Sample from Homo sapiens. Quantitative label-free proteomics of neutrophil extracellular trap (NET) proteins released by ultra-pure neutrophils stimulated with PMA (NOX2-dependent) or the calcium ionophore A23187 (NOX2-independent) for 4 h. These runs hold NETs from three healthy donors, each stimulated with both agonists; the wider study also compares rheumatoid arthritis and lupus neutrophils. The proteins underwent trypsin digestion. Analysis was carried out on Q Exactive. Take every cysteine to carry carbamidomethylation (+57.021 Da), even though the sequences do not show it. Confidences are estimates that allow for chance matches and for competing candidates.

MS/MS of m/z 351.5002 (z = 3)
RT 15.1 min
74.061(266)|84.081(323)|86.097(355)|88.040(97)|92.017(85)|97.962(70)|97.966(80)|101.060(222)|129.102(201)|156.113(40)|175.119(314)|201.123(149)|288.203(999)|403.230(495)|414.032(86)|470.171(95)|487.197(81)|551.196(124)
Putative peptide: M(ox)KCDVDIR
P(correct): 0.99
Formula: C41H73N13O15S2; Monoisotopic mass: 1051.4791 Da; Precursor mass error: -0.3 ppm; Intensity explained: 68%; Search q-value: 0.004; Observed mass: 1051.479 Da; Cleavage: one end was not made by the enzyme; Residues whose order the peaks leave open: M1-D4
Assignments:
84.081 → Imm-K-NH3
86.097 → Imm-L/I
88.040 → Imm-D
175.119 → y1
288.203 → y2
403.230 → y3
487.197 → b4-CH4SO
551.196 → b4